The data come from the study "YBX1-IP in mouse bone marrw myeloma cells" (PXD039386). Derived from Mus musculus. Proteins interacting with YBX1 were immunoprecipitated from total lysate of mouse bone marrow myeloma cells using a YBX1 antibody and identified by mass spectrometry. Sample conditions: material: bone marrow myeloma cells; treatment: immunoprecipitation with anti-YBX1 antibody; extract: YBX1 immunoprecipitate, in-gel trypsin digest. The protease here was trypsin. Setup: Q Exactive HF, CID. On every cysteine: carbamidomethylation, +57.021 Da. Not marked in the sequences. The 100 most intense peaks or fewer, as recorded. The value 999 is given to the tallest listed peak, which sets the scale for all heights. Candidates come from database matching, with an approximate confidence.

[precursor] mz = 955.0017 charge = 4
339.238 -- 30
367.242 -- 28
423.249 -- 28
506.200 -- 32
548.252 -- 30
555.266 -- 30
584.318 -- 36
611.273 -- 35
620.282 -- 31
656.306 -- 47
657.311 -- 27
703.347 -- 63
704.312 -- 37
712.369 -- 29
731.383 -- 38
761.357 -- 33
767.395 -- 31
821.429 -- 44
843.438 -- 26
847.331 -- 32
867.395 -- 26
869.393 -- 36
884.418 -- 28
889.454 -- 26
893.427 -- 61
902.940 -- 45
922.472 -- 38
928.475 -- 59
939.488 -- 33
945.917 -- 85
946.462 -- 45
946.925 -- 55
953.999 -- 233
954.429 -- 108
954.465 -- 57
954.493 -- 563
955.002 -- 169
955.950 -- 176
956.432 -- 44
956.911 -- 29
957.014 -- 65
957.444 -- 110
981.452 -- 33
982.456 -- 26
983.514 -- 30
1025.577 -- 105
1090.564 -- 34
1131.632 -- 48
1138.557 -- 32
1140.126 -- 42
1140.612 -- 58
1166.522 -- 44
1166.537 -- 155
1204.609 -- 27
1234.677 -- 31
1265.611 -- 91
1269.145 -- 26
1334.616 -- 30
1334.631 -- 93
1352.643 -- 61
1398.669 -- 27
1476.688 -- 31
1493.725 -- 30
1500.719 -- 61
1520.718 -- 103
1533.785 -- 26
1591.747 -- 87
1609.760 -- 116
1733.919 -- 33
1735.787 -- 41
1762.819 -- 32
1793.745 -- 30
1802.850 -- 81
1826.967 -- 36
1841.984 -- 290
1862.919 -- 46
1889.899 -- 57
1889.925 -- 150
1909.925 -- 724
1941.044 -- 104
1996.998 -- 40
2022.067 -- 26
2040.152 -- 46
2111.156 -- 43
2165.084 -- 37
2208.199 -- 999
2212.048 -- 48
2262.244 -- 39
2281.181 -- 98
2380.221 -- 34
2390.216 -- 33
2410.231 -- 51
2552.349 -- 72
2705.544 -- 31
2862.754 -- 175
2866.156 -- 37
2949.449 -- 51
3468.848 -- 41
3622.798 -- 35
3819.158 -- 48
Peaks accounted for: 1131.632 = y10, 1841.984 = y17, 1941.044 = y18 +V, 2111.156 = y20 +AV, 2208.199 = y21 +P, 1140.126 = y22^2+ +A, 2552.349 = y24 +SW, 821.429 = b8, 981.452 = b9 +C, 548.252 = b10^2+ +N, 1166.537 = b11 +A, 1265.611 = b12 +V, 1352.643 = b13 +S, 1609.760 = b15 +WA, 2262.244 = y22-17, 1334.631 = b13-18, 1520.718 = b14-18, 761.357 = b14-17^2+, 1591.747 = b15-18, 982.456 = b9 isotope
Candidates:
1. INNAHTIGCNAVSWAPAVVPGSLIDQPSGQKPNYIK: good
Mods: only the fixed ones; Error: +9.4 ppm; Matched intensity: 32%; Backbone bonds with an ion: 12 of 35; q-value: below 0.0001; Organism: Mus musculus; Order taken from the database: I1-G8, A17-V18, P20-Q26, P27-K36